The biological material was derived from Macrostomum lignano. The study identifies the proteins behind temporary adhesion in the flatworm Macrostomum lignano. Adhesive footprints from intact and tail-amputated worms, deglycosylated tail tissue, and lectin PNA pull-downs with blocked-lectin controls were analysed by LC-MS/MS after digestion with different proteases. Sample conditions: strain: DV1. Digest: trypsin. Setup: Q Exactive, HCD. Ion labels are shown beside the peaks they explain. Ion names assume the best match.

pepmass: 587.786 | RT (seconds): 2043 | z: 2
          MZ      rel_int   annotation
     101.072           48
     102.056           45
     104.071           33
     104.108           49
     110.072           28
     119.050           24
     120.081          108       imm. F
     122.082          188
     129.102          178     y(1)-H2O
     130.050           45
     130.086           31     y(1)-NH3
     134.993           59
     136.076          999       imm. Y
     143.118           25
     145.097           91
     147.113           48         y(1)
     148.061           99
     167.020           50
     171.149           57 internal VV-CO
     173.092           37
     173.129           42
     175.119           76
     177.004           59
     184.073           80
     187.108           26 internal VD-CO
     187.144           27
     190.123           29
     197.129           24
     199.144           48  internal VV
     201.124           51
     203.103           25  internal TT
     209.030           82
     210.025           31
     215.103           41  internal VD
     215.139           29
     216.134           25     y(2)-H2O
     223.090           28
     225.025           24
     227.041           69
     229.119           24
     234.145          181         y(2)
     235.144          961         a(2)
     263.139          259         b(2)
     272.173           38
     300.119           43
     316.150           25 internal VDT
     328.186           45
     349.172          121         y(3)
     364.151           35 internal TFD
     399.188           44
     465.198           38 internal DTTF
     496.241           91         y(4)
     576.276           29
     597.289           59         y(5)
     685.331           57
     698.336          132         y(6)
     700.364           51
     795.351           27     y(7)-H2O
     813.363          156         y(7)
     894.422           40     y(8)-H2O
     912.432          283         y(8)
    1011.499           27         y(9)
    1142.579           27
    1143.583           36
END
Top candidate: YVVDTTFDSK
Probability correct: 99%
PTMs: none
Molecular formula: C53H79N11O19
Precursor neutral mass: 1173.557 Da
Stretches of unproven order: none